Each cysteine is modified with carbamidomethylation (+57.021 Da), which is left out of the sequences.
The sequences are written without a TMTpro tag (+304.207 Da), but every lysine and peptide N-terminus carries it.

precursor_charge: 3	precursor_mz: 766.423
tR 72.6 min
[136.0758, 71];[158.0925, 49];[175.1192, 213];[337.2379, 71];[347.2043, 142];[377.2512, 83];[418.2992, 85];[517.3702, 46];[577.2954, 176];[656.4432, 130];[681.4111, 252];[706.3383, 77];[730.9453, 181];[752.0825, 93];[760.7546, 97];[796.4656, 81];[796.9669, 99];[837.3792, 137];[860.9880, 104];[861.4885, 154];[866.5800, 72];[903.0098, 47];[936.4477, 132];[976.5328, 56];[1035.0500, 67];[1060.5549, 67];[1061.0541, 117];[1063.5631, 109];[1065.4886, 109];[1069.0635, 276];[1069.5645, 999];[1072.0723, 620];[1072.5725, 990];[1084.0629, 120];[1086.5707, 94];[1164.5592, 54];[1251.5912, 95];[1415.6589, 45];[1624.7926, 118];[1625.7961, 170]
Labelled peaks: y1 at 175.1192, y3 at 347.2043, y5 at 577.2954, y6 at 706.3383, y7 at 837.3792, y8 at 936.4477, y9 at 1065.4886, y10 at 1164.5592, y11 at 1251.5912, y14 at 1624.7926, b1 at 418.2992, b2 at 517.3702, b3 2+ at 337.2379, b9 2+ at 681.4111, b10 2+ at 730.9453, b11 2+ at 796.4656, b12 2+ at 860.9880, y1-NH3 at 158.0925, b3-NH3 at 656.4432, b4-NH3 2+ at 377.2512, b5-NH3 at 866.5800, precursor-NH3 3+ at 760.7546, immonium Y at 136.0758, b11 2+ M+1 at 796.9669, b12 2+ M+1 at 861.4885, y14 M+1 at 1625.7961
Hits:
  LVRPLYSVEVMETETAR: 0.99
Modifications: only the fixed ones
Formula: C95[13C]7H170N24[15N]2O31S
Theoretical neutral mass: 2296.2422 Da
Protein: Titin (Ttn, A2ASS6)
Protein positions: 13898-13914
Observed mass: 2296.247 Da
Order not fixed by the main ion series: P4-Y6, T13-E14, T15-A16

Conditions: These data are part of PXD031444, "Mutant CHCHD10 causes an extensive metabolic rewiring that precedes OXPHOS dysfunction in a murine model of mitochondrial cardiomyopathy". Biological source: Mus musculus. Experimental condition: material: heart. Protease: trypsin. The instrument in this experiment was Orbitrap Fusion Lumos; ions were fragmented by HCD.